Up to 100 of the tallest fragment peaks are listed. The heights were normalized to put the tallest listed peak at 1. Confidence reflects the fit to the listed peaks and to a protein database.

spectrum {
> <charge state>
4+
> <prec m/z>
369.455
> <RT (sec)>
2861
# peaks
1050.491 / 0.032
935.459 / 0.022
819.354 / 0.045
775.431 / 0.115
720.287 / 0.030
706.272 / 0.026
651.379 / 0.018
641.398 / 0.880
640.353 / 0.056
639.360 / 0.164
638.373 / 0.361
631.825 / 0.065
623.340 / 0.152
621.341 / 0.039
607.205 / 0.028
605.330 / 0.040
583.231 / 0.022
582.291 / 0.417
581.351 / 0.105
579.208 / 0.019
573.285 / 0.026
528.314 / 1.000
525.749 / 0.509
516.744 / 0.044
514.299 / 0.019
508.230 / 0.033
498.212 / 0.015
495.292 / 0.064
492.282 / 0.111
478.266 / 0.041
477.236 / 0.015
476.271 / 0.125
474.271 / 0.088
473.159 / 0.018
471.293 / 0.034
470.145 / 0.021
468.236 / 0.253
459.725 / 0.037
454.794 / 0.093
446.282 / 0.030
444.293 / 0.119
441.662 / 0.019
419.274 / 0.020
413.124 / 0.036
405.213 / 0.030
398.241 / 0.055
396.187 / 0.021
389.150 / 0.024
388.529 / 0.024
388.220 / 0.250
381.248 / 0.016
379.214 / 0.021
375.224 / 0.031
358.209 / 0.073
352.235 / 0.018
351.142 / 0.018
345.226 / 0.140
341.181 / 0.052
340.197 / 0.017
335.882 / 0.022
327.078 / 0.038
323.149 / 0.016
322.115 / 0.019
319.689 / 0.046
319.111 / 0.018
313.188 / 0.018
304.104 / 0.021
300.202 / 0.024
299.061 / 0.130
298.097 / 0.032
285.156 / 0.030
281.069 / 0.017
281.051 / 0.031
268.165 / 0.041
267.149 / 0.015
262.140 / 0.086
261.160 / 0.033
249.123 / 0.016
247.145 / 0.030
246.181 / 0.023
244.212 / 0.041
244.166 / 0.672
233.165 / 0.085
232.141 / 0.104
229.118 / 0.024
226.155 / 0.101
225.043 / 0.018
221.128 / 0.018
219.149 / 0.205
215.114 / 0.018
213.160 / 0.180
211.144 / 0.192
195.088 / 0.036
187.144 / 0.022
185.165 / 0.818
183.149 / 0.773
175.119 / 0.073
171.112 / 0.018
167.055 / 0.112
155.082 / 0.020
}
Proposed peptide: VIVIDC(+57.02)HGHVLGR, probability 0.99
Formula: C64H107N21O17S; Calculated monoisotopic mass: 1473.7875 Da; Explained intensity: 37%; Neutral mass: 1473.791 Da; Order not shown by the fragments: V1-I2
Peak identities:
a2: 185.165
y9++: 525.749
y10++: 582.291
y6: 638.373
y8++: 468.236
y7++: 388.220
b2: 213.160
y3: 345.226
y4: 444.293
y7: 775.431
y5: 581.351
y2: 232.141
y1: 175.119
y11++: 631.825
y6++: 319.689
y9-H2O++: 516.744
y6-NH3: 621.341
y8-NH3++: 459.725
int(DC(+57.02)H): 413.124
y9: 1050.491
y10-H2O++: 573.285
int(IDC(+57.02)): 389.150
y10+++: 388.529
y8: 935.459
int(DC(+57.02)HG): 470.145
y2-NH3: 215.114

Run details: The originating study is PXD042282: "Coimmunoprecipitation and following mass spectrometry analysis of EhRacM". The sample comes from Entamoeba histolytica HM-1:IMSS. Experimental condition: strain: HM-1:IMSS; material: trophozoites; genotype: HA-EhRacM overexpression; treatment: DSP crosslinking; medium: BIS medium; extract: anti-HA co-immunoprecipitation eluate. Protease: trypsin. MS/MS acquired on Orbitrap Fusion Lumos.